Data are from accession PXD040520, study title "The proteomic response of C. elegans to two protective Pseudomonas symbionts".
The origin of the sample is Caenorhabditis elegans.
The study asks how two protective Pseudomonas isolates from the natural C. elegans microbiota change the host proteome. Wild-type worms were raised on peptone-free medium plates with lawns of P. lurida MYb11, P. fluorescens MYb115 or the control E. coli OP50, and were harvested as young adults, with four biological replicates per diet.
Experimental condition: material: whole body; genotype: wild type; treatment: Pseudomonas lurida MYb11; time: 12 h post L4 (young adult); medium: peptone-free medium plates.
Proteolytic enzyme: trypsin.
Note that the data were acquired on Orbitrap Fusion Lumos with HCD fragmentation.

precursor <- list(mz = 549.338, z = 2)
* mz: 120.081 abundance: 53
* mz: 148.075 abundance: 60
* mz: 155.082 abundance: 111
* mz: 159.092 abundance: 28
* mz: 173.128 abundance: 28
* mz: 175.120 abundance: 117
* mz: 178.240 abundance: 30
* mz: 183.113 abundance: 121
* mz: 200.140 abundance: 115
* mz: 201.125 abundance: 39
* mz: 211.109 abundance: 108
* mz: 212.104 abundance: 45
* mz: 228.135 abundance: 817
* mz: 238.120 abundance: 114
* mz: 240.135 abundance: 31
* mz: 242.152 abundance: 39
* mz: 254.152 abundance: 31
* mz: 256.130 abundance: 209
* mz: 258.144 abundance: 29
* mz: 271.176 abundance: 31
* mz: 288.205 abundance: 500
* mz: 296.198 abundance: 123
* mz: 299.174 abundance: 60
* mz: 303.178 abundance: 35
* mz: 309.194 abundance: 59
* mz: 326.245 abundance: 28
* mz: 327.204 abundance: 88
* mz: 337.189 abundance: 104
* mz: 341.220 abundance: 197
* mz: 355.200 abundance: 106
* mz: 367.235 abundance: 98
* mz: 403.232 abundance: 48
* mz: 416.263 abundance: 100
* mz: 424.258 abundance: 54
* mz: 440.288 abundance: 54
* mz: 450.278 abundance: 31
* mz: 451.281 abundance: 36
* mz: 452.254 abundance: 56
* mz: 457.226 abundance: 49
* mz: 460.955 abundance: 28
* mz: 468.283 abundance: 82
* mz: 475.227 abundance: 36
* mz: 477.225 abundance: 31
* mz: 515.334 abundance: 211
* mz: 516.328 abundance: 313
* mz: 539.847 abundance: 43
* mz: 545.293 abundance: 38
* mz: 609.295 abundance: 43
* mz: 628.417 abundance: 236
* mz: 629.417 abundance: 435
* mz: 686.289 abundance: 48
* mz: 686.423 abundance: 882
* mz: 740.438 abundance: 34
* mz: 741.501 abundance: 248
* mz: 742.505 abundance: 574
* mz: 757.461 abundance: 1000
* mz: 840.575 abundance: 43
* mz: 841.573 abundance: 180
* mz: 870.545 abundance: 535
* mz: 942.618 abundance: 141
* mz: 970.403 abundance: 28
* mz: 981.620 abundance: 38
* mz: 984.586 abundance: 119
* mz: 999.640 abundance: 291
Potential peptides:
1. LNLAGLLDLR [very strong, 99%]
Calculated monoisotopic mass: 1096.6604 Da
Share of listed intensity explained: 48%
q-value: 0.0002
Protein: Twitchin (unc-22, Q23551)
Protein positions: 3859-3868
Observed mass: 1096.661 Da
Order taken from the database: G5-L7
Marked peaks:
y7	757.461
y6	686.423
b2	228.135
y8	870.545
y2	288.205
b3	341.220
y9	984.586
y1	175.120
a2	200.140
b2-NH3	211.109
internal NLA	299.174
b5-NH3	452.254
y3	403.232
internal LAG	242.152
y7-NH3	740.438
y2-NH3	271.176